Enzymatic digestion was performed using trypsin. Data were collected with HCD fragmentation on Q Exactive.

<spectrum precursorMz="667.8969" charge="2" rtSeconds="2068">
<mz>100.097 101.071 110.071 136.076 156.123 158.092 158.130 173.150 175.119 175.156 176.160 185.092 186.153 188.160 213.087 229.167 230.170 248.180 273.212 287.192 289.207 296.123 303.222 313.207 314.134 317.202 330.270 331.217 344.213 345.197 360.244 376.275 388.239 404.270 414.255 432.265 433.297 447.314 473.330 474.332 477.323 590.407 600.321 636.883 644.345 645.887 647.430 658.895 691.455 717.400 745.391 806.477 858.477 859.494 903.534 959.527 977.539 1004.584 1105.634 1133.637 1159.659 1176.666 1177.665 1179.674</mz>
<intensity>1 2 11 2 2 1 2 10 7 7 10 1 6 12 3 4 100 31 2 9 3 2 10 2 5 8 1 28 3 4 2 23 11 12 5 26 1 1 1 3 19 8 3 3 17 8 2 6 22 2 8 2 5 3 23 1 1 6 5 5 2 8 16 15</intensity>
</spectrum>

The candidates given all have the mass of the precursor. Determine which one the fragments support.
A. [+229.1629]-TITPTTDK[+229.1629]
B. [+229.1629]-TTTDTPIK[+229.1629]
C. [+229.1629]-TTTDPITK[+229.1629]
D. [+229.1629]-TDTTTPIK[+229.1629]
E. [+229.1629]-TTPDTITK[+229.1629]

E, sequence [+229.1629]-TTPDTITK[+229.1629].

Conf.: very high, 99%
Peak labels: 230.170 = intact tag, 296.123 = internal TPD-H2O, 303.222 = a(1), 314.134 = internal TPD, 331.217 = b(1), 376.275 = y(1), 404.270 = a(2), 414.255 = b(2)-H2O, 432.265 = b(2), 477.323 = y(2), 590.407 = y(3), 644.345 = b(4), 658.895 = precursor-H2O(2+), 691.455 = y(4), 717.400 = a(5), 745.391 = b(5), 806.477 = y(5), 858.477 = b(6), 903.534 = y(6), 959.527 = b(7), 1004.584 = y(7)